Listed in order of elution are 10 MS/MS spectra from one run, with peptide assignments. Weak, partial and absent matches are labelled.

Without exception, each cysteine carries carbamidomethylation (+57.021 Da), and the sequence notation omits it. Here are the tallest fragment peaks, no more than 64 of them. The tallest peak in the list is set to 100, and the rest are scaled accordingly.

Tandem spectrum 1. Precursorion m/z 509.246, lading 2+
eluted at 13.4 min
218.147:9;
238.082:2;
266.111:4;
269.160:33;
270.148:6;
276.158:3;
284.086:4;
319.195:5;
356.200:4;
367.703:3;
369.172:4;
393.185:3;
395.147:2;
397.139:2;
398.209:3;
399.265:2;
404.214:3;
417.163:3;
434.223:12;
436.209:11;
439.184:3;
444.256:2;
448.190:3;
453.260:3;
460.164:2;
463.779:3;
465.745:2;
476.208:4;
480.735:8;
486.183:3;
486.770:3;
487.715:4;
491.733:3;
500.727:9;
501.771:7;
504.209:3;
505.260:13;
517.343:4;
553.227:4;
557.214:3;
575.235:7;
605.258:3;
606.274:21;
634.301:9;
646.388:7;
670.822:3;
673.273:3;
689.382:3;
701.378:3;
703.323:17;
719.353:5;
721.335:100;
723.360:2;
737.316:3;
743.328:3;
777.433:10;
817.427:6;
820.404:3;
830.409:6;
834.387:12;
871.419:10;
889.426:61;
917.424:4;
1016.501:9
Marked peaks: y2 (218.147); y3 (319.195); int EADT (417.163); y4 (434.223); y9-H2O²⁺ (436.209); y10²⁺ (480.735); precursor-NH3²⁺ (500.727); y5 (505.260); y6 (634.301); y7-H2O (703.323); y7 (721.335); y8 (820.404); y9-H2O (871.419); y9 (889.426)
Best hit: GAS[-18.0106]VSEADTAK
Match confidence: fairly confident
Competing matches: none

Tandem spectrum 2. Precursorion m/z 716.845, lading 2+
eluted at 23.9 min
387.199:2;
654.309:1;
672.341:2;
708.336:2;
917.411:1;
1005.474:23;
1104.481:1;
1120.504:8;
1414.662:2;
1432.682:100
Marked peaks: y3 (387.199); y5 (672.341); precursor-NH3²⁺ (708.336); y7-NH3 (917.411); y8 (1005.474); y9 (1120.504); precursor (1432.682)
Best hit: GGVVN[+0.9840]AFDREPDR
Match confidence: fairly confident
Competing matches: none

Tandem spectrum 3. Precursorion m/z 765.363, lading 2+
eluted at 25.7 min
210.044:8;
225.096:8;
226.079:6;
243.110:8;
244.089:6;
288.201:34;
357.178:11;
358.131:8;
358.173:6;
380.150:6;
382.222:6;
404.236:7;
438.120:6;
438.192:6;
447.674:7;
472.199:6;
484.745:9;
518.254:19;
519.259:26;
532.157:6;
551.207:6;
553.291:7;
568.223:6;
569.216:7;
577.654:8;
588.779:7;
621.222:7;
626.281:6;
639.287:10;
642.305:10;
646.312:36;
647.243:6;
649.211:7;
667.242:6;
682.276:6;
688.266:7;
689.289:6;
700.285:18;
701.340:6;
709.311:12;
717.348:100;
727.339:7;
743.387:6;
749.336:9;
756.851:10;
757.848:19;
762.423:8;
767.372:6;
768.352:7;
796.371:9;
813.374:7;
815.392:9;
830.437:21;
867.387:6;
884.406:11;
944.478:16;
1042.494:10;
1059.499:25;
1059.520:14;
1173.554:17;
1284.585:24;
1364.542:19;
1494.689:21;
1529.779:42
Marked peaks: y2 (288.201); b3 (357.178); int QDDL (472.199); y4 (518.254); b5-NH3 (569.216); y11-H2O²⁺ (642.305); y5 (646.312); b6-H2O (682.276); b6 (700.285); y6 (717.348); precursor-NH3²⁺ (756.851); b7 (813.374); y7 (830.437); b8-NH3 (867.387); b8 (884.406); y8 (944.478); y9 (1059.499); y10 (1173.554); y11-NH3 (1284.585)
Best hit: LDQNN[+0.9840]NLAQDDLR
Match confidence: fairly confident
Competing matches: none

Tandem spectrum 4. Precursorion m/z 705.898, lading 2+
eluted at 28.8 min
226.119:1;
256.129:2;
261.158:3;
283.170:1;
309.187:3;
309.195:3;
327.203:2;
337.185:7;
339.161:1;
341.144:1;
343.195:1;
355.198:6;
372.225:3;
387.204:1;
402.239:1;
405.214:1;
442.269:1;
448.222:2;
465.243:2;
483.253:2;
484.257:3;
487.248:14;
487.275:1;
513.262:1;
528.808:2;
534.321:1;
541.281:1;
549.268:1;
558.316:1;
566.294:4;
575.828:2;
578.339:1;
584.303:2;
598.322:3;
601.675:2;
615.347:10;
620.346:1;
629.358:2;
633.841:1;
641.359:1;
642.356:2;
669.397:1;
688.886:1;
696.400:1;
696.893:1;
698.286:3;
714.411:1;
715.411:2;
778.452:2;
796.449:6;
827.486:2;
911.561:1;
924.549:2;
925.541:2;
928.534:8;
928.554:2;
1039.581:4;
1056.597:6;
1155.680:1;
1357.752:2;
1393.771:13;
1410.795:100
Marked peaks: b3 (256.129); y2 (261.158); a4 (327.203); b4-H2O (337.185); int PEN (341.144); int QTL (343.195); b4 (355.198); b5-H2O (465.243); b5 (483.253); y4 (487.248); y9²⁺ (528.808); b6-H2O (566.294); b11²⁺ (575.828); y10²⁺ (578.339); b6 (584.303); y5-NH3 (598.322); y5 (615.347); y11-NH3²⁺ (620.346); y6-H2O (696.400); precursor-H2O²⁺ (696.893); y6 (714.411); b8-H2O (778.452); b8 (796.449); y7 (827.486); b9 (924.549); y8 (928.554); y9-NH3 (1039.581); y9 (1056.597); y10 (1155.680); precursor (1410.795)
Best hit: PGTVQTLVKPENK
Match confidence: confident
Competing matches: none

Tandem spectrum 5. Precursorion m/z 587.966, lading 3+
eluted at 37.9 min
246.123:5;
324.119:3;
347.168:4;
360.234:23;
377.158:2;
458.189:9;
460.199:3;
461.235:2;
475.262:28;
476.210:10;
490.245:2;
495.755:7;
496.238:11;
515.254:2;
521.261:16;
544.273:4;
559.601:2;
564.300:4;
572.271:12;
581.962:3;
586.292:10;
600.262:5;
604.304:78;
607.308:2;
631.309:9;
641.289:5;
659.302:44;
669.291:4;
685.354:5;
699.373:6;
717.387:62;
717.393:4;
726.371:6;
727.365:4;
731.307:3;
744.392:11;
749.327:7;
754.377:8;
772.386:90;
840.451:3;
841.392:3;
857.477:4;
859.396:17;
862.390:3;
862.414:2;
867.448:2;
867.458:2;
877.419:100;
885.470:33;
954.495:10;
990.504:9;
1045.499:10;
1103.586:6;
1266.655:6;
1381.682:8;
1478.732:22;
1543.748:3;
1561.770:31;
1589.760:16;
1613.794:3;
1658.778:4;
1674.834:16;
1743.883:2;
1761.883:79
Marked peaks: y3 (360.234); y4 (475.262); y8²⁺ (495.755); b5 (496.238); y13³⁺ (521.261); precursor-H2O³⁺ (581.962); y5-H2O (586.292); y5 (604.304); a6 (631.309); b6-H2O (641.289); b6 (659.302); y6-H2O (699.373); y6 (717.387); a7 (744.392); b7-H2O (754.377); b7 (772.386); a8 (857.477); b8-H2O (867.458); y7 (877.419); b8 (885.470); y8 (990.504); b9 (1045.499); y9 (1103.586); y10 (1266.655); y11 (1381.682); y12 (1478.732); y13-H2O (1543.748); y13 (1561.770); y14 (1674.834); precursor (1761.883)
Best hit: SIT[-18.0106]PDYLICLEDGRK
Match confidence: leaning
Competing matches: S[-18.0106]ITPDYLICLEDGRK - doubtful

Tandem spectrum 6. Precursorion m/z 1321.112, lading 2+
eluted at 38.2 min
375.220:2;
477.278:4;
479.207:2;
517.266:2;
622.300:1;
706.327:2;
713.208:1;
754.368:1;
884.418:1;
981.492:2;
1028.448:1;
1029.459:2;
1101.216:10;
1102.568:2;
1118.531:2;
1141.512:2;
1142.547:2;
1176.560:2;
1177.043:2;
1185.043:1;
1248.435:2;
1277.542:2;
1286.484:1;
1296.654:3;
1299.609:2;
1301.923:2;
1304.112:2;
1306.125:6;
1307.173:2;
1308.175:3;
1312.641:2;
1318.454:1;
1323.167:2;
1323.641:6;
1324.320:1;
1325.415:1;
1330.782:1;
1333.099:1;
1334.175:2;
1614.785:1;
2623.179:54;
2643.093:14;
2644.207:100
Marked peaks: y3 (375.220); y12-H2O²⁺ (706.327); y6 (754.368); y8 (981.492); b9 (1028.448); y20²⁺ (1118.531); b10 (1141.512)
Best hit: QYNGEGIQ[+0.9840]HLAMTTDNIYDTVEK
Match confidence: doubtful
Competing matches: QYN[+0.9840]GEGIQHLAMTTDNIYDTVEK - doubtful; QYNGEGIQHLAMTTDN[+0.9840]IYDTVEK - doubtful

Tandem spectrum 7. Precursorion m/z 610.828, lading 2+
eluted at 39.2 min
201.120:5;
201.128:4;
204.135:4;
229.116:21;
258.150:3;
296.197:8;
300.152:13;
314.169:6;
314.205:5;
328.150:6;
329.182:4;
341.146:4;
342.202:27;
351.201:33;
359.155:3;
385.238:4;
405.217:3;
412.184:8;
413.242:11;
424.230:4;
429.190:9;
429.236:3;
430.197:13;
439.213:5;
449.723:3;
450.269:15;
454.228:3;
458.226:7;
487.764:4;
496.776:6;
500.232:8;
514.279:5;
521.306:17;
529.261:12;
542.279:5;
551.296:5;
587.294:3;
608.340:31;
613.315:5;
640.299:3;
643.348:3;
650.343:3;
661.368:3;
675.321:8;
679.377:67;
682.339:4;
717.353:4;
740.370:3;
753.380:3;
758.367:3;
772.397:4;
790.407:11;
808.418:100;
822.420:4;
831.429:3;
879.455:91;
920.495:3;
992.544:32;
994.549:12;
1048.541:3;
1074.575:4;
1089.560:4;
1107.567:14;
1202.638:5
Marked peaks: a2 (201.120); y2 (204.135); b2 (229.116); int IAE (314.169); a3 (314.205); int ASAV (329.182); b3 (342.202); y3 (351.201); int AEAS (359.155); b4 (413.242); y4 (450.269); y10-H2O²⁺ (487.764); y10²⁺ (496.776); y5 (521.306); b5 (542.279); y6 (608.340); b6 (613.315); y7-H2O (661.368); y7 (679.377); b7-H2O (682.339); b8-H2O (753.380); y8-H2O (790.407); y8 (808.418); y9 (879.455); y10 (992.544); y11-H2O (1089.560); y11 (1107.567)
Best hit: LDIAEASAVFGK
Match confidence: confident
Competing matches: none

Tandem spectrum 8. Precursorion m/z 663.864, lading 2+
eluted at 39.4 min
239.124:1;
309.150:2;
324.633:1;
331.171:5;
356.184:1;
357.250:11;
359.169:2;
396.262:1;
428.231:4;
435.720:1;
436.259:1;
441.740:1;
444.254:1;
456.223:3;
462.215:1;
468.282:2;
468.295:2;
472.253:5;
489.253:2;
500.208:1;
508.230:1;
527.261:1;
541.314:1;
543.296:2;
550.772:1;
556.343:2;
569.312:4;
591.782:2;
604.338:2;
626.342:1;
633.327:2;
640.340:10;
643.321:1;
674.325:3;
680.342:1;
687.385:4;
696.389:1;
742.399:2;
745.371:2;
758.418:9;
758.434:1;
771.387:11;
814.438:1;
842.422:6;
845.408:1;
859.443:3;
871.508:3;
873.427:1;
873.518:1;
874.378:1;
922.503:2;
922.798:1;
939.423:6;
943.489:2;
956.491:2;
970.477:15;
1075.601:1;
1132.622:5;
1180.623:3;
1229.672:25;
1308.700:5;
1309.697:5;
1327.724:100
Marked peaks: b4 (309.150); y3 (357.250); int PGGF (359.169); a5 (428.231); y8²⁺ (436.259); b5 (456.223); y4-NH3 (468.282); int PGGFI (472.253); a6 (541.314); int PGGFIA (543.296); y5 (556.343); b6 (569.312); b7 (640.340); y6 (687.385); y7 (758.418); b8 (771.387); b9 (842.422); y8 (871.508); b10 (970.477); y10 (1075.601); y11 (1132.622); b12 (1180.623); y12 (1229.672)
Best hit: PPGGFIAMAQPLK
Match confidence: confident
Competing matches: none

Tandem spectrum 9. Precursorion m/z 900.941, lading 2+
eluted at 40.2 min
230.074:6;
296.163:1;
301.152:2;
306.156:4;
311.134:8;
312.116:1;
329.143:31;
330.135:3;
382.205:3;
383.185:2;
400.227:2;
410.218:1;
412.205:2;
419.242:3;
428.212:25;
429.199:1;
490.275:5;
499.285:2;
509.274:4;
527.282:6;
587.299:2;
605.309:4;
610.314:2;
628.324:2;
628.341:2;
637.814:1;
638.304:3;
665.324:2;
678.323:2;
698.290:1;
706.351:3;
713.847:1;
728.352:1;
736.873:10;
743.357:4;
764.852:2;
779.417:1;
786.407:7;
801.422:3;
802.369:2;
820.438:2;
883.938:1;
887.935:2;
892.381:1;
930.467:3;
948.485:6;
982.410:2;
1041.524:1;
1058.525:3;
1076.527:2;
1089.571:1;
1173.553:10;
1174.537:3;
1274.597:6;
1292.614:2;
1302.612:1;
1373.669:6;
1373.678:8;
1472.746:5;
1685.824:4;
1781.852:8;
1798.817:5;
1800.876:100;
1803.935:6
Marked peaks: none made
Best hit: not identified

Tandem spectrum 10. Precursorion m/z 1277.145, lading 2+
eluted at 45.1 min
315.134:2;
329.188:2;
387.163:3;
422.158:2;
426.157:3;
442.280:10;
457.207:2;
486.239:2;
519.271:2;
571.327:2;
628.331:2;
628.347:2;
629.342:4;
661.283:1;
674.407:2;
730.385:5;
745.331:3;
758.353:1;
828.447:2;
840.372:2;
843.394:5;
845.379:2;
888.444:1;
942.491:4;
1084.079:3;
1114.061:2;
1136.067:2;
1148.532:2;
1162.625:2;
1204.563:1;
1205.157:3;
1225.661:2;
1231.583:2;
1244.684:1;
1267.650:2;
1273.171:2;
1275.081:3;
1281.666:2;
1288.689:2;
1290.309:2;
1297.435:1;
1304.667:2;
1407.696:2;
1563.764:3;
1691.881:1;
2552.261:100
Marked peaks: y3 (329.188); y4 (442.280); b5 (457.207); y5 (571.327); y6 (628.347); b7 (661.283); y14-NH3²⁺ (730.385); b8-NH3 (745.331); y8 (828.447); b9-H2O (843.394); y21²⁺ (1084.079); b13-NH3 (1231.583); precursor-H2O²⁺ (1267.650); y12 (1304.667); y16 (1691.881); precursor (2552.261)
Best hit: AANEAGFTVQSATYLAEVTGEIGPR via the M+1 peak
Match confidence: fairly confident
Competing matches: none

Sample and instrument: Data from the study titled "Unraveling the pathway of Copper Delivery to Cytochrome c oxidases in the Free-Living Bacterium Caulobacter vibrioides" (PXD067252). organism=Caulobacter vibrioides NA1000. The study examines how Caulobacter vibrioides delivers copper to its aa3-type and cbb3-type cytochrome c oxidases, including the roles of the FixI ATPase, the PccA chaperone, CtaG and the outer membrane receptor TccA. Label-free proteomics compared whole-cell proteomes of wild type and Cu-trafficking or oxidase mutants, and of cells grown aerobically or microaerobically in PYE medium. Proteins were digested with trypsin. Spectra were acquired on timsTOF Pro.